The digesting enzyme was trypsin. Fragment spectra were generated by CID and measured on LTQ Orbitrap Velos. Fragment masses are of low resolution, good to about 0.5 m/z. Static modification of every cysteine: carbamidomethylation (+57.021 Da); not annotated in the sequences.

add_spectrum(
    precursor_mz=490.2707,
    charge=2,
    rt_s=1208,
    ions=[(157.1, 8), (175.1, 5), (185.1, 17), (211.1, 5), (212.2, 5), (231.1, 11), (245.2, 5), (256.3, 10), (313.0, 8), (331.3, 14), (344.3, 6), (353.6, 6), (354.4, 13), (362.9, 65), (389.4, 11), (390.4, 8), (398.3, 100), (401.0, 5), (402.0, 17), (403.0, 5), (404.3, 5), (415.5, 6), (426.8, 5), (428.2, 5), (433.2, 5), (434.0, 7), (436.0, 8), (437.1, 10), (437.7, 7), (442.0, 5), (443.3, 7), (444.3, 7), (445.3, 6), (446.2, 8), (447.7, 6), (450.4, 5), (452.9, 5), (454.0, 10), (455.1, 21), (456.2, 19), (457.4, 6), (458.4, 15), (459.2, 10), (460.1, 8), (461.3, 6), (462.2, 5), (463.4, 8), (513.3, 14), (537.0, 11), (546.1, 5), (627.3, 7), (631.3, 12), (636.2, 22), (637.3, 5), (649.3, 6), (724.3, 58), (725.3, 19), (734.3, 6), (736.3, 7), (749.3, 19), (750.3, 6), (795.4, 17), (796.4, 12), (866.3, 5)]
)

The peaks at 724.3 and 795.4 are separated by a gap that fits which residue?
Measured gap 71.1 versus residue mass 71.0: a match to alanine (A).

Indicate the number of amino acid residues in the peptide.
Residues: 10.

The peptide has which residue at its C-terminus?
Arginine, i.e. R.

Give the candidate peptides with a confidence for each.
IAAPNGPSPR, probability 99%

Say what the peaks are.
175.1 (y1) | 185.1 (b2) | 256.3 (b3) | 362.9 (y7²⁺) | 398.3 (y8²⁺) | 456.2 (y4) | 457.4 (y4+i) | 513.3 (y5) | 627.3 (y6) | 724.3 (y7) | 725.3 (y7+i) | 795.4 (y8) | 866.3 (y9)

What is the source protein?
LD47970p (anon-WO0172774.58, Q9VTZ7), residues 173 to 182.

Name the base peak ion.
At m/z 398.3 the ion is y8²⁺, which denotes the last 8 residues (APNGPSPR), charge 2+.